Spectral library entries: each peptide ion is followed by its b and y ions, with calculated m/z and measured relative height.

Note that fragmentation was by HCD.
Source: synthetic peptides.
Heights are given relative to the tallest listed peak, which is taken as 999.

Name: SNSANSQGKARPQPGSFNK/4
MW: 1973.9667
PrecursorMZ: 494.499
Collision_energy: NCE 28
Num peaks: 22
131.081 27 y_2++
147.113 41 y_1+
202.082 221 b_2+
289.114 15 b_3+
325.169 20 y_6++
400.202 12 b_12+++
473.223 31 b_10++
494.247 387 b_15+++
495.256 313 y_4+
501.267 85 y_14+++
515.775 21 y_9++
539.281 473 y_15+++
551.294 52 y_10++
562.961 333 y_16+++
572.280 19 b_17+++
591.971 999 y_17+++
629.986 132 y_18+++
643.852 156 y_12++
649.330 35 y_6+
707.881 77 y_13++
751.397 215 y_14++
808.419 21 y_15++

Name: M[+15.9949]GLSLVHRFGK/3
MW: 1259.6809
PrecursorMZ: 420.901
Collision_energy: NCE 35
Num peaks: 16
147.113 339 y_1+
204.134 123 y_2+
205.064 139 b_2+
318.148 78 b_3+
322.685 535 y_5++
351.203 151 y_3+
372.219 400 y_6++
428.761 175 y_7++
472.277 851 y_8++
507.304 315 y_4+
528.819 107 y_9++
557.330 212 y_10++
644.363 999 y_5+
743.431 394 y_6+
856.515 67 y_7+
943.547 84 y_8+

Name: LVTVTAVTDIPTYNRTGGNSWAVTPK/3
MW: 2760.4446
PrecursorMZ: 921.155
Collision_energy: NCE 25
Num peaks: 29
147.113 23 y_1+
213.160 377 b_2+
244.166 219 y_2+
314.207 385 b_3+
345.213 134 y_3+
413.276 96 b_4+
444.282 42 y_4+
514.324 107 b_5+
515.319 51 y_5+
585.361 183 b_6+
637.336 12 y_12++
684.429 83 b_7+
694.357 17 y_13++
701.398 19 y_6+
775.889 17 y_14++
785.477 26 b_8+
826.413 21 y_15++
874.939 726 y_16++
900.504 47 b_9+
931.481 408 y_17++
988.995 361 y_18++
1031.034 43 b_20++
1039.519 999 y_19++
1089.053 746 y_20++
1117.564 17 y_11+
1124.572 571 y_21++
1175.095 987 y_22++
1224.630 198 y_23++
1275.153 324 y_24++

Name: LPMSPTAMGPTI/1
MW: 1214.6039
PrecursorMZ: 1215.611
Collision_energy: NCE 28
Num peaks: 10
518.264 202 y_5+
589.301 194 y_6+
627.317 219 b_6+
698.354 371 b_7+
787.402 999 y_8+
829.395 914 b_8+
874.434 351 y_9+
886.416 516 b_9+
1084.517 213 b_11+
1102.527 347 y_11+

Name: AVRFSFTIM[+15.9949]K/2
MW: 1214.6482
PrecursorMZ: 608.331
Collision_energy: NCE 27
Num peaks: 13
147.113 427 y_1+
294.148 664 y_2+
405.219 62 b_7++
407.232 116 y_3+
508.280 97 y_4+
535.279 89 b_9++
561.314 52 b_5+
655.348 52 y_5+
708.383 141 b_6+
809.430 427 b_7+
889.449 75 y_7+
922.515 999 b_8+
1069.550 441 b_9+

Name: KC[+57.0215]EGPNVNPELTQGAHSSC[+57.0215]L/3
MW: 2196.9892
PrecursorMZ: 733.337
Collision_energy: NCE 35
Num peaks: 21
132.102 310 y_1+
289.133 199 b_2+
292.133 379 y_2+
343.650 77 b_6++
393.184 81 b_7++
418.175 187 b_3+
475.197 291 b_4+
498.732 74 b_9++
603.255 555 y_5+
650.304 166 y_12++
674.293 145 y_6+
686.293 999 b_6+
731.314 574 y_7+
785.361 687 b_7+
899.404 943 b_8+
960.420 473 y_9+
1073.504 319 y_10+
1125.499 180 b_10+
1202.547 90 y_11+
1238.583 72 b_11+
1299.600 124 y_12+

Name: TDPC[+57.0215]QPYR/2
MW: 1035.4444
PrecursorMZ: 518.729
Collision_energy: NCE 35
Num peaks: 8
175.119 204 y_1+
217.082 231 b_2+
338.182 36 y_2+
410.692 999 y_6++
435.235 330 y_3+
563.294 262 y_4+
723.324 293 y_5+
820.377 637 y_6+

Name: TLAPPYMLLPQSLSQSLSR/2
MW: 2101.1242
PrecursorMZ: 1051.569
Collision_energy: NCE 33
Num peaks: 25
175.119 17 y_1+
215.139 57 b_2+
262.151 10 y_2+
286.176 21 b_3+
383.229 12 b_4+
462.267 13 y_4+
551.796 10 y_10++
643.345 12 b_6+
677.358 33 y_6+
774.385 31 b_7+
790.442 18 y_7+
860.459 15 y_15++
877.474 29 y_8+
887.470 30 b_8+
908.985 999 y_16++
944.503 10 y_17++
1000.554 25 b_9+
1005.532 14 y_9+
1102.585 675 y_10+
1215.669 158 y_11+
1328.753 100 y_12+
1459.794 48 y_13+
1622.857 13 y_14+
1719.910 35 y_15+
1816.963 8 y_16+

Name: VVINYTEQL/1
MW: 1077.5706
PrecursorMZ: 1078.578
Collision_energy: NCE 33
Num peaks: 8
132.102 62 y_1+
199.144 999 b_2+
260.160 198 y_2+
312.228 259 b_3+
426.271 529 b_4+
589.334 281 b_5+
690.382 63 b_6+
819.425 95 b_7+

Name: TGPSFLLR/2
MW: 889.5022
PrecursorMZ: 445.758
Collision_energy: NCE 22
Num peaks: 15
159.076 70 b_2+
175.119 17 y_1+
256.129 10 b_3+
288.203 19 y_2+
343.161 14 b_4+
366.724 999 y_6++
395.235 107 y_7++
401.287 52 y_3+
490.230 9 b_5+
548.355 73 y_4+
603.314 4 b_6+
635.388 89 y_5+
716.398 4 b_7+
732.440 139 y_6+
789.462 51 y_7+

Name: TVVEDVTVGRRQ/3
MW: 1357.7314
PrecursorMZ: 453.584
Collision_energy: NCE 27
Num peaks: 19
147.076 3 y_1+
201.123 119 b_2+
258.654 1 y_4++
300.192 7 b_3+
303.178 1 y_2+
308.188 1 y_5++
358.712 4 y_6++
408.246 71 y_7++
429.234 1 b_4+
465.759 66 y_8++
530.281 184 y_9++
544.261 1 b_5+
579.815 999 y_10++
606.838 1 b_11++
615.369 1 y_5+
629.349 46 y_11++
643.330 1 b_6+
716.416 1 y_6+
930.512 1 y_8+

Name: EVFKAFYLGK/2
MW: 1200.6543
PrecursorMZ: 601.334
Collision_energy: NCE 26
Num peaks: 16
147.113 450 y_1+
204.134 620 y_2+
229.118 442 b_2+
317.218 176 y_3+
413.745 93 y_7++
480.282 109 y_4+
487.279 886 y_8++
504.282 99 b_4+
536.813 180 y_9++
575.319 83 b_5+
627.350 199 y_5+
698.387 754 y_6+
826.482 535 y_7+
973.551 999 y_8+
998.535 267 b_8+
1055.556 208 b_9+

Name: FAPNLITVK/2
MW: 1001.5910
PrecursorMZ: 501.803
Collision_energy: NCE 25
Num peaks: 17
147.113 10 y_1+
219.113 133 b_2+
246.181 4 y_2+
316.166 1 b_3+
344.224 1 y_6++
347.229 16 y_3+
392.750 999 y_7++
428.269 33 y_8++
430.208 1 b_4+
460.313 13 y_4+
543.293 2 b_5+
573.397 16 y_5+
656.377 2 b_6+
687.440 21 y_6+
757.424 1 b_7+
784.493 215 y_7+
855.530 10 y_8+

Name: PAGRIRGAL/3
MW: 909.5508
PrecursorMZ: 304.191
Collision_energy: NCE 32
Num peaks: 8
132.102 277 y_1+
169.097 27 b_2+
203.139 64 y_2+
371.738 118 y_7++
407.256 999 y_8++
416.262 139 y_4+
495.304 29 b_5+
529.346 226 y_5+